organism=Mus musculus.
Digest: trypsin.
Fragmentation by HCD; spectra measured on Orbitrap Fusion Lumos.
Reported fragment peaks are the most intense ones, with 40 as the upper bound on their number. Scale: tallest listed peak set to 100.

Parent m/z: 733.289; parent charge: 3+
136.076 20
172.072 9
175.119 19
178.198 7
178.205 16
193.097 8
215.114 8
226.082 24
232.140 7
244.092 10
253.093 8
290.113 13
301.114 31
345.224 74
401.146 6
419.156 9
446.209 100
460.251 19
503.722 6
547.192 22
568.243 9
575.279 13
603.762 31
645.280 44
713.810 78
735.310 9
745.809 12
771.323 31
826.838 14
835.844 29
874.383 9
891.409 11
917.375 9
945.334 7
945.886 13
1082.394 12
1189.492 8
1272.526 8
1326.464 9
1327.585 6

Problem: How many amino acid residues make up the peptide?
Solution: Length: 18 residues.

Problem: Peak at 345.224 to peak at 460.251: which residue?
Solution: The spacing of 115.027 matches aspartate (D), whose residue mass is 115.027.

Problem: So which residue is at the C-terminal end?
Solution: Arginine [R].

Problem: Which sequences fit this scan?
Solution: {"(+42.01)-SNGYEDHM(+15.99)AEDC(+57.02)RDDIGR": "almost certain, 99%"}

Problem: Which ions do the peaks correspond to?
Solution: 136.076 is imm. Y, 172.072 is internal NG, 175.119 is y1, 215.114 is y2-NH3, 226.082 is b2-H2O, 232.140 is y2, 244.092 is b2, 253.093 is internal DH, 301.114 is b3, 345.224 is y3, 446.209 is y7 2+, 460.251 is y4, 503.722 is y8 2+, 547.192 is internal DC(+57.02)RD, 568.243 is y9 2+, 575.279 is y5, 603.762 is y10 2+, 713.810 is y12-CH4SO 2+, 745.809 is y12 2+, 874.383 is y7-NH3, 891.409 is y7, 1189.492 is y10-NH3

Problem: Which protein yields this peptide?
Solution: ELAV-like protein 1 (Elavl1, P70372), residues 2 to 19.